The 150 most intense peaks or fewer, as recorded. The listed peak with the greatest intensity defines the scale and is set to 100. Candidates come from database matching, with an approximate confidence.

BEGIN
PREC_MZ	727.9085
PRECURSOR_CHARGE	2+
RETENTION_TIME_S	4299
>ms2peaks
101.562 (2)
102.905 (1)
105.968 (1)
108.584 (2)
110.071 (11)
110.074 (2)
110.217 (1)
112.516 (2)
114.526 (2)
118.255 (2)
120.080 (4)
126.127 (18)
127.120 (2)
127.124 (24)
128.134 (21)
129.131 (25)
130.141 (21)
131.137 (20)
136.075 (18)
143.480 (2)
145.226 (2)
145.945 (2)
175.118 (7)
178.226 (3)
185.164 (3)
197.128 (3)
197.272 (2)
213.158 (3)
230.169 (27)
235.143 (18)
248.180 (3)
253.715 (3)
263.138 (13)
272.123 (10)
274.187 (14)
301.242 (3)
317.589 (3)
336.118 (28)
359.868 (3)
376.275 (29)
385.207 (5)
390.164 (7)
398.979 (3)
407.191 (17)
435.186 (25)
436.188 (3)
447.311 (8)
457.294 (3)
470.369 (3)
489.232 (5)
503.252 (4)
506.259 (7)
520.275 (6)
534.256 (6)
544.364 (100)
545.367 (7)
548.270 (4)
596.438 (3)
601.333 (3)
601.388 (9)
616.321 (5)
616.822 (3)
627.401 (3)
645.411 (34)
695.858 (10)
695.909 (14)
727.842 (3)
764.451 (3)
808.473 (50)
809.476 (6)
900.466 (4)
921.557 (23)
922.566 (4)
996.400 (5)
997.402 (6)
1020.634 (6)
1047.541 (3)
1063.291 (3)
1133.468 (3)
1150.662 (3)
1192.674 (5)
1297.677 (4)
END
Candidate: VYGDVIYTPAK[+229.1629] (near certain, 99%)
PTMs: a TMT 6/10/11-plex tag on K11 | Matched intensity: 75% | Bond coverage: 8 of 10 | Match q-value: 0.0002 | From protein: Succinate-semialdehyde dehydrogenase (ALDH5A1, A0ABI7ZDB1) | Residues: 162-172 | Order not shown by the fragments: V1-Y2, G3-D4
Fragment ions:
376.275 → y1 +K[+229.1629]
447.311 → y2 +A
544.364 → y3 +P
645.411 → y4 +T
808.473 → y5 +Y
921.557 → y6 +I
1020.634 → y7 +V
1192.674 → y9 +GD
263.138 → b2 +VY
435.186 → b4 +GD
534.256 → b5 +V
627.401 → y4-H2O
235.143 → a2
407.191 → a4
506.259 → a5
185.164 → int(VI-CO)
213.158 → int(VI)
272.123 → int(GDV)
336.118 → int(YGD)
385.207 → int(GDVI)
136.075 → Y immonium
230.169 → whole tag
126.127 → reporter
127.120 → reporter
127.124 → reporter
128.134 → reporter
129.131 → reporter
130.141 → reporter
131.137 → reporter
436.188 → b4 isotope
545.367 → y3 isotope
809.476 → y5 isotope
922.566 → y6 isotope

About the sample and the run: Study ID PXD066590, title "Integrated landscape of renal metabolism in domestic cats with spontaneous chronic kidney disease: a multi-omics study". Material from Felis catus was analysed. Experimental condition: material: kidney cortex. Proteolysis: trypsin. Which instrument? Orbitrap Fusion Lumos.